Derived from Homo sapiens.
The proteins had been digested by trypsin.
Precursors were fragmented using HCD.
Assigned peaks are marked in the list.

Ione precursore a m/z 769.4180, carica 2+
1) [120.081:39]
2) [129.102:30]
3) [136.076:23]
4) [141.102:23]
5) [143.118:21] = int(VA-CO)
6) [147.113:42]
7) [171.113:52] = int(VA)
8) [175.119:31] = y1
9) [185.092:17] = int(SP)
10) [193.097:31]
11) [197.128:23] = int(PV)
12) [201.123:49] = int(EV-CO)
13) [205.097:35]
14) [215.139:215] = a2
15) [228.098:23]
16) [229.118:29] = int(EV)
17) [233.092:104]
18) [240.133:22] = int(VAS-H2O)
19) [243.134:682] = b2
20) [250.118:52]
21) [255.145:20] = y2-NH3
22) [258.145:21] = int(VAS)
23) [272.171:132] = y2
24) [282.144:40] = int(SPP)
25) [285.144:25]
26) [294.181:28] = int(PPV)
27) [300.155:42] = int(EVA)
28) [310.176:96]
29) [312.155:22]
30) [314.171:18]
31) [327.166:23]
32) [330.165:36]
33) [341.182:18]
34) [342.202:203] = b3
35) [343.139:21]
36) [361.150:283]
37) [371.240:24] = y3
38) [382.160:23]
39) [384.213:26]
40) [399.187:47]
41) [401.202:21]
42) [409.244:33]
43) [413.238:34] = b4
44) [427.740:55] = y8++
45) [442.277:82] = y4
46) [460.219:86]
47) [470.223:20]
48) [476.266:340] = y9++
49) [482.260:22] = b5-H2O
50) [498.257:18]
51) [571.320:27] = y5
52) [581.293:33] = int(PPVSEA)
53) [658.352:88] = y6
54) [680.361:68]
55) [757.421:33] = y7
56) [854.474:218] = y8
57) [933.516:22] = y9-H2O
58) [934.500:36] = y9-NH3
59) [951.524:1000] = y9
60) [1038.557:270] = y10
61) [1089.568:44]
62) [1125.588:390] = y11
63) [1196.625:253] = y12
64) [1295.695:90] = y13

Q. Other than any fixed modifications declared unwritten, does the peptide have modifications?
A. Nope.

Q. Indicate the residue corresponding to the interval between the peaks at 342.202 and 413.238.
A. The spacing of 71.036 matches alanine (A), whose residue mass is 71.037.

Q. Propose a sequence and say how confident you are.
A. LEVASSPPVSEAVPR
Chance of being right: 99%

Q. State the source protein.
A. PGC-1 and ERR-induced regulator in muscle protein 1 (PERM1, Q5SV97), residues 423 to 437.

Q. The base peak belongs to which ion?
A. You are looking at y9 at m/z 951.524, which corresponds to the last 9 residues (PPVSEAVPR), charge 1+.

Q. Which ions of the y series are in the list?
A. y1, y2, y3, y4, y5, y6, y7, y8, y9, y10, y11, y12 and y13.

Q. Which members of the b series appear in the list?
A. b2, b3 and b4.